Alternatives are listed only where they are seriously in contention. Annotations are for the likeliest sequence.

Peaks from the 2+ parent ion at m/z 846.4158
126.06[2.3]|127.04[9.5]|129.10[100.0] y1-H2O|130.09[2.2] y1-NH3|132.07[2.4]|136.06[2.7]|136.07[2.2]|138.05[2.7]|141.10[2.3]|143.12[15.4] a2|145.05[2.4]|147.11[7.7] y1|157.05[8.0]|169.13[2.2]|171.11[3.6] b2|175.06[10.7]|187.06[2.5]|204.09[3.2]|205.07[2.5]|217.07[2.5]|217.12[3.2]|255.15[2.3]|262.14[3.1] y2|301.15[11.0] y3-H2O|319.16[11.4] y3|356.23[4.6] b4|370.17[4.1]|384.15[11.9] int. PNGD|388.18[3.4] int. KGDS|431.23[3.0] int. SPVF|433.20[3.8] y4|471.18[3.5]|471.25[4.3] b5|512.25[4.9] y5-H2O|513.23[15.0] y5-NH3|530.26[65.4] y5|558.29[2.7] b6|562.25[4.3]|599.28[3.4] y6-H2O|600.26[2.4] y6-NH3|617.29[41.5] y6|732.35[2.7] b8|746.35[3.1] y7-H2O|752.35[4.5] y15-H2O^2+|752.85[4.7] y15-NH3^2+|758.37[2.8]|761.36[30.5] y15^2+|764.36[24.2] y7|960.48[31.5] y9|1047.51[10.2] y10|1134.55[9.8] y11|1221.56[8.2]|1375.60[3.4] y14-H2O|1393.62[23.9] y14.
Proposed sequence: GIKGDSSSPVFSPNGDK
Confidence in the match: confident
Elemental formula: C72H114N20O27
Calculated monoisotopic mass: 1690.8162 Da
Matched intensity: 84%
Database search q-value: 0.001
Neutral mass: 1690.817 Da
Order not fixed by the main ion series: G1-I2, P9-V10

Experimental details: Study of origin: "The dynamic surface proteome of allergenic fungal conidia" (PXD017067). Sample details: material: resting conidia. The protease here was trypsin. Data acquired on Q Exactive.